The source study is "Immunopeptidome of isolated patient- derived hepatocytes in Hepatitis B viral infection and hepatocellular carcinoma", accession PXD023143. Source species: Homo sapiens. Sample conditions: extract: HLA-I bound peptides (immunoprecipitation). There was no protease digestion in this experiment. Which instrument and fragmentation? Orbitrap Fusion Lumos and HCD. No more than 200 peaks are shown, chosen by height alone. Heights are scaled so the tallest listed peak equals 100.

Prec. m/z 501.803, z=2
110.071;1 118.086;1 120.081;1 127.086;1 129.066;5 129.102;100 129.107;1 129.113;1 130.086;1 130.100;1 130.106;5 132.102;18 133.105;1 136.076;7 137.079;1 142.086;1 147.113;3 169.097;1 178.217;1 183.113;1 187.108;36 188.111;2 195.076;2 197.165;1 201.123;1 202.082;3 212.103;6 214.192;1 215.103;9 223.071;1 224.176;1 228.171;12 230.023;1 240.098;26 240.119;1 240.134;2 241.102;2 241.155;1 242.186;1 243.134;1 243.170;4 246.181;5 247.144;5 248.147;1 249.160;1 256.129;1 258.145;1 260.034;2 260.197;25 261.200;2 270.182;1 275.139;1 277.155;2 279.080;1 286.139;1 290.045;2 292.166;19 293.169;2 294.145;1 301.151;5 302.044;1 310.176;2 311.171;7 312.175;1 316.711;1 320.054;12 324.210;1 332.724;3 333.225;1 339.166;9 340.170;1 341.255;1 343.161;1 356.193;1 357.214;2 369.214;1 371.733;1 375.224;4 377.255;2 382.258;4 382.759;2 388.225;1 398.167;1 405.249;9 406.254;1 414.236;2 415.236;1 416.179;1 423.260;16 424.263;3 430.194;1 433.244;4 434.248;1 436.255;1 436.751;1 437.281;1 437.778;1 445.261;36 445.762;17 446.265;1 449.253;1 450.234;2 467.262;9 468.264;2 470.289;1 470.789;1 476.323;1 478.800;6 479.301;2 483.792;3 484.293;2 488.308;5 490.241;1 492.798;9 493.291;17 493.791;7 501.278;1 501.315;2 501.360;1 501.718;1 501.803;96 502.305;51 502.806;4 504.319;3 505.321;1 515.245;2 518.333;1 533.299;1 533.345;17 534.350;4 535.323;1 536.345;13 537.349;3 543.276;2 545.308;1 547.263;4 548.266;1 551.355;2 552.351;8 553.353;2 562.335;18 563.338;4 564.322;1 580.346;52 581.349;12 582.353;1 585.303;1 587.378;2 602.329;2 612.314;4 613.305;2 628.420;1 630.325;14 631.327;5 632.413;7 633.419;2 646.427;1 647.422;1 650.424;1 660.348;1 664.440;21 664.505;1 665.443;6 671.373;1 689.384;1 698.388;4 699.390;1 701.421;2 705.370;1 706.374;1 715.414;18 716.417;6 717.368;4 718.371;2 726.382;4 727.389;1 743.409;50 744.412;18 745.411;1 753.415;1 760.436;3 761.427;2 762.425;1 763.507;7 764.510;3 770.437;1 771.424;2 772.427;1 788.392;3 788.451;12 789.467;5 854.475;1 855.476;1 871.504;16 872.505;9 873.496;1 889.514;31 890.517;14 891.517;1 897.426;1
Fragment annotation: 132.10 -> y1, 133.11 -> y1+i, 136.08 -> imm(Y), 137.08 -> imm(Y)+i, 212.10 -> a2, 223.07 -> b2-NH3, 228.17 -> int(VK), 240.10 -> b2, 241.10 -> b2+i, 242.19 -> y2-H2O, 243.17 -> y2-NH3, 249.16 -> int(LY-CO), 260.20 -> y2, 261.20 -> y2+i, 277.16 -> int(LY), 292.17 -> int(YK), 293.17 -> int(YK)+i, 311.17 -> a3, 312.18 -> a3+i, 324.21 -> y5-NH3²⁺, 332.72 -> y5²⁺, 333.23 -> y5²⁺+i, 339.17 -> b3, 340.17 -> b3+i, 341.26 -> int(VKL), 382.26 -> y6²⁺, 382.76 -> y6²⁺+i, 405.25 -> y3-H2O, 406.25 -> y3-H2O+i, 423.26 -> y3, 424.26 -> y3+i, 436.26 -> b7²⁺, 449.25 -> b4-H2O, 450.23 -> b4-NH3, 467.26 -> b4, 468.26 -> b4+i, 492.80 -> precursor-H2O²⁺, 493.29 -> precursor-NH3²⁺, 493.79 -> precursor-NH3²⁺+i, 501.80 -> precursor²⁺, 502.31 -> precursor²⁺+i, 502.81 -> precursor²⁺+2i, 504.32 -> int(VKLY), 505.32 -> int(VKLY)+i, 518.33 -> y4-H2O, 533.35 -> int(KLYK), 534.35 -> int(KLYK)+i, 536.35 -> y4, 537.35 -> y4+i, 552.35 -> a5, 553.35 -> a5+i, 562.34 -> b5-H2O, 563.34 -> b5-H2O+i, 580.35 -> b5, 581.35 -> b5+i, 582.35 -> b5+2i, 664.44 -> y5, 665.44 -> y5+i, 715.41 -> a6, 716.42 -> a6+i, 726.38 -> b6-NH3, 727.39 -> b6-NH3+i, 743.41 -> b6, 744.41 -> b6+i, 745.41 -> b6+2i, 763.51 -> y6, 764.51 -> y6+i, 854.48 -> b7-NH3, 855.48 -> b7-NH3+i, 871.50 -> b7, 872.51 -> b7+i
Putative IDs:
* [-17.0265]-QQVKLYKL - confident
Modifications: cyclisation to pyroglutamate on the N-terminus; Molecular formula: C48H79N11O12; Monoisotopic mass: 1001.5910 Da; Explained intensity: 59%; Precursor neutral mass: 1001.591 Da; Order taken from the database: Q1-Q2
Probably co-isolated: DVSNVIEKV, charge 2, m/z 501.78; its peaks: 118.09 -> y1, 215.10 -> b2, 246.18 -> y2, 375.22 -> y3, 416.18 -> b4, 488.31 -> y4, 515.25 -> b5, 587.38 -> y5, 701.42 -> y6, 788.45 -> y7